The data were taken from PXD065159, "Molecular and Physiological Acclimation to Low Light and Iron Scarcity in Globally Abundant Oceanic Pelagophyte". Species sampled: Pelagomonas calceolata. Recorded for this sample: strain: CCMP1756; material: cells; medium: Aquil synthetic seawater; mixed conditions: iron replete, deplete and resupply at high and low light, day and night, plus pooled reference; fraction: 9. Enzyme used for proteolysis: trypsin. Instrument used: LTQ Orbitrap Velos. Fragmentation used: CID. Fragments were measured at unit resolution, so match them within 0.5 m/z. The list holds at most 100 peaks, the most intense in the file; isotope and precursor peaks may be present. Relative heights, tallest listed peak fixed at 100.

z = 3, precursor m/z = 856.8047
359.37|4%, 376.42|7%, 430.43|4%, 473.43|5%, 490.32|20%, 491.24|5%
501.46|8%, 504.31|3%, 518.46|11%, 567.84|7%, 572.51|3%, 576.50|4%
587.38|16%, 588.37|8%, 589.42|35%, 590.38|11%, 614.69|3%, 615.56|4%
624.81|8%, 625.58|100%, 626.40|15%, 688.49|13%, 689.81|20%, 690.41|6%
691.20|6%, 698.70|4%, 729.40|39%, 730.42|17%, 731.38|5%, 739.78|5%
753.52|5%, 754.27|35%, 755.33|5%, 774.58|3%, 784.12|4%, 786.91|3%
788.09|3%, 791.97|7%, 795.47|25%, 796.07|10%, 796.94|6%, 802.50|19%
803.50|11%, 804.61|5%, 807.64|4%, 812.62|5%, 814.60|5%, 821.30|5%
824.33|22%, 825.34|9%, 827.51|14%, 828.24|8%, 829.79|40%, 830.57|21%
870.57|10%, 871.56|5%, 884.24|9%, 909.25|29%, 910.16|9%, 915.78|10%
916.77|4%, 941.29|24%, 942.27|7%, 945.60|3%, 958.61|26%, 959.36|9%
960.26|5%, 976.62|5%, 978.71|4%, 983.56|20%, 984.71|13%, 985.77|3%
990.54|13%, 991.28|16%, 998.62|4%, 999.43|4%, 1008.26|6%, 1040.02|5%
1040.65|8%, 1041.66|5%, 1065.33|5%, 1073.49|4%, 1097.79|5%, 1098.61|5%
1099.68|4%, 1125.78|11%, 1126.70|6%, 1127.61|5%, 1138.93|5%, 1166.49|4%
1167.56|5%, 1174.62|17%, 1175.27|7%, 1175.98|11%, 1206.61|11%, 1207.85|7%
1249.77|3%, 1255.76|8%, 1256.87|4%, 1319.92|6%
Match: (tmt)-MSTK(tmt)EVDEQM(ox)LNVVNK(tmt)
Estimated probability: 99%
Modifications: a TMT 6/10/11-plex tag on the N-terminus, a TMT 6/10/11-plex tag on K4, oxidation on M10 and a TMT 6/10/11-plex tag on K16
Formula: C101[13C]12H193N24[15N]3O35S2
Mass error: +0.6 ppm
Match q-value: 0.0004
Residues the ladder does not order: M1-E5, V6-D7
Identified fragments:
376.42 → y1
490.32 → y2
589.42 → y3
688.49 → y4
802.50 → y5
915.78 → y6
518.46 → b5²⁺
1249.77 → b7
625.58 → b7²⁺
689.81 → b8²⁺
754.27 → b9²⁺
827.51 → b10²⁺
884.24 → b11²⁺
941.29 → b12²⁺
990.54 → b13²⁺
1040.02 → b14²⁺
491.24 → y2 M+1
590.38 → y3 M+1
803.50 → y5 M+1
916.77 → y6 M+1